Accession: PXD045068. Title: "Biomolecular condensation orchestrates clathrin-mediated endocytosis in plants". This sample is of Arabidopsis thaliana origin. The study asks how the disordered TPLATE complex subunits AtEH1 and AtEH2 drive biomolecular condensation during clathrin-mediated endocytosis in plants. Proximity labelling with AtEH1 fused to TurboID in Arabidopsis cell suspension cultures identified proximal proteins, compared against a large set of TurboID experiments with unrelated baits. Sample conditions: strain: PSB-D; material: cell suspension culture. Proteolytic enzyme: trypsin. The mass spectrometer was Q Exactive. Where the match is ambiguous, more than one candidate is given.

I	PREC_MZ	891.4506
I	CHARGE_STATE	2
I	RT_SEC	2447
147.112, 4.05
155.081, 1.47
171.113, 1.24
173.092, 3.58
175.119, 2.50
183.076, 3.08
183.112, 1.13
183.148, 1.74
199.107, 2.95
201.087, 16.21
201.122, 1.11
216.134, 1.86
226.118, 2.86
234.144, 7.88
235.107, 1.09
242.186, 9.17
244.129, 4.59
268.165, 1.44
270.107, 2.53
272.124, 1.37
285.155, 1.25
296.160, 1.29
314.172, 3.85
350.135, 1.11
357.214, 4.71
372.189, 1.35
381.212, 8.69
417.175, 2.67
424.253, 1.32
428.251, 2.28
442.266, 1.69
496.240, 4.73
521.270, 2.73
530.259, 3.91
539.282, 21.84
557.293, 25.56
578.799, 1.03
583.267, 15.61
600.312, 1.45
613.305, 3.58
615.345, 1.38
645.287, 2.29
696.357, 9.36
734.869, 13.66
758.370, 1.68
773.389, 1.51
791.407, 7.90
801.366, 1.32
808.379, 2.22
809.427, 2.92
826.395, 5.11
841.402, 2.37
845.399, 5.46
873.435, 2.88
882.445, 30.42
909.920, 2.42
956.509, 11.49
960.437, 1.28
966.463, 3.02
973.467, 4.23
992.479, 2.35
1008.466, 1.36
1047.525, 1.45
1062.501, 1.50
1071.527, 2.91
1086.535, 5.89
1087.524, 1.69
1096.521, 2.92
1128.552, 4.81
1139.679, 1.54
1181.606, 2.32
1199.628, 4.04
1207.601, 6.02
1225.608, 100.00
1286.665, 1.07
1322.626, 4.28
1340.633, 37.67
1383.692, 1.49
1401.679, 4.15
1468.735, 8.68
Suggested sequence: EALKDPGDFLLSDFSK, probability 99%
Chemical formula: C81H124N18O27
Calculated monoisotopic mass: 1780.8883 Da
Precursor mass error: -0.9 ppm
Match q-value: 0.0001
Observed mass: 1780.887 Da
Residues the ladder does not order: E1-A2
Fragment ions:
- y1, 147.112
- int(PG), 155.081
- a2, 173.092
- b2-H2O, 183.076
- int(LS-H2O), 183.112
- b2, 201.087
- int(LS), 201.122
- y2-H2O, 216.134
- y2, 234.144
- int(FS), 235.107
- int(LK), 242.186
- int(KD), 244.129
- int(DPG), 270.107
- b3-H2O, 296.160
- b3, 314.172
- int(SDF), 350.135
- int(LKD), 357.214
- y3, 381.212
- int(PGDF), 417.175
- b4-H2O, 424.253
- int(ALKD), 428.251
- b4, 442.266
- y4, 496.240
- int(PGDFL), 530.259
- b5-H2O, 539.282
- b5, 557.293
- y5, 583.267
- b11++, 600.312
- y11++, 613.305
- y6, 696.357
- y13++, 734.869
- y14++, 791.407
- b8-H2O, 808.379
- y7, 809.427
- b8, 826.395
- parent-H2O++, 882.445
- y8, 956.509
- b9, 973.467
- y9, 1071.527
- b10, 1086.535
- y10, 1128.552
- b11-H2O, 1181.606
- b11, 1199.628
- y11-H2O, 1207.601
- y11, 1225.608
- b12, 1286.665
- y12-H2O, 1322.626
- y12, 1340.633
- b13-H2O, 1383.692
- b13, 1401.679
- y13, 1468.735